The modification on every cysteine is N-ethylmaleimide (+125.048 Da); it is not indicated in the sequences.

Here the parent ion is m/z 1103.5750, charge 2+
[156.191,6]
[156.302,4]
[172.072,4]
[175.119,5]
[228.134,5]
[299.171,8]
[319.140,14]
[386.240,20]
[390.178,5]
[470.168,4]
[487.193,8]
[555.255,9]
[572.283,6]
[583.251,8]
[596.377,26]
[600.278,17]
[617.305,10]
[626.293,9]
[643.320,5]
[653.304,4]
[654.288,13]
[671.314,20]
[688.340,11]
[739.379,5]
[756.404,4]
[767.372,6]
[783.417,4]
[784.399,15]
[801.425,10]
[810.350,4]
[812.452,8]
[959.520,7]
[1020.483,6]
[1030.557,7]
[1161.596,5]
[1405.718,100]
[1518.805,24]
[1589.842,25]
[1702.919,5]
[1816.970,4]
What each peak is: 172.072 b2, 228.134 internal NL, 299.171 internal ANL, 319.140 b3, 386.240 y4, 390.178 b4, 487.193 b5-NH3, 596.377 y6, 600.278 b6-NH3, 617.305 b6, 671.314 b7-NH3, 688.340 b7, 783.417 b8-H2O, 784.399 b8-NH3, 801.425 b8, 812.452 y8, 959.520 y9, 1030.557 y10, 1161.596 y11, 1405.718 y13, 1518.805 y14, 1589.842 y15, 1702.919 y16, 1816.970 y17
Hits:
- NGFANLALPFMAFSEPLPAAK [99%]
Elemental formula: C104H156N24O27S | Calculated monoisotopic mass: 2205.1292 Da | Mass error: +2.8 ppm | Matched intensity: 78% | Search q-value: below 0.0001 | Source protein: E1 ubiquitin-activating enzyme (Uba1, Q8T0L3) | Location: 1063-1083 | Protein's organism: Drosophila melanogaster | Precursor neutral mass: 2205.135 Da | Residues the ladder does not order: N1-G2, P9-F10, S14-E15, P16-L17, P18-K21

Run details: The sample analysed here came from Drosophila melanogaster. Experimental condition: strain: S2R+; material: cells; genotype: control knockdown (lacZ dsRNA). Enzyme: trypsin. For these measurements the instrument was Q Exactive Plus and fragmentation was done by HCD.